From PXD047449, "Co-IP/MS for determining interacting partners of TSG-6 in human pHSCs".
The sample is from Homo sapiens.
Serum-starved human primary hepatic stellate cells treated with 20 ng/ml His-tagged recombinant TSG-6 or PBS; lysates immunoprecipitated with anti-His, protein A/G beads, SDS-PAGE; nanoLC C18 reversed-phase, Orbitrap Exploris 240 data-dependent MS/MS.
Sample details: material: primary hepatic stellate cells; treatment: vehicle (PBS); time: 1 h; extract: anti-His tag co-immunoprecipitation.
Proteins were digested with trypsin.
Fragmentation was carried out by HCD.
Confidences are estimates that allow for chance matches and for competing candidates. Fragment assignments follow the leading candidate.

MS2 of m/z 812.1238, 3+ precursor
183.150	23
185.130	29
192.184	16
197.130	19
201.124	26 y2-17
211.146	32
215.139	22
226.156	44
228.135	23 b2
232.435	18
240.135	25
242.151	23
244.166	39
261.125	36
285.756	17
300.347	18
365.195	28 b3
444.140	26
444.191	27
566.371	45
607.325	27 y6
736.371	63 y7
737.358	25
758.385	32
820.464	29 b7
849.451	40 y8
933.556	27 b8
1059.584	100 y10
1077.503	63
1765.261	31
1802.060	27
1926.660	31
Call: VQHVKDIILQSNPLLEAFGNAK
Confidence: 0.90
Modifications: none
Formula: C110H180N30O32
Calculated mass: 2433.3380 Da
Error: +4.8 ppm
Cleavages seen: 8 of 21
Precursor neutral mass: 2433.350 Da
Order taken from the database: V1-Q2, V4-I7, L9-N12, P13-L14, A17-K22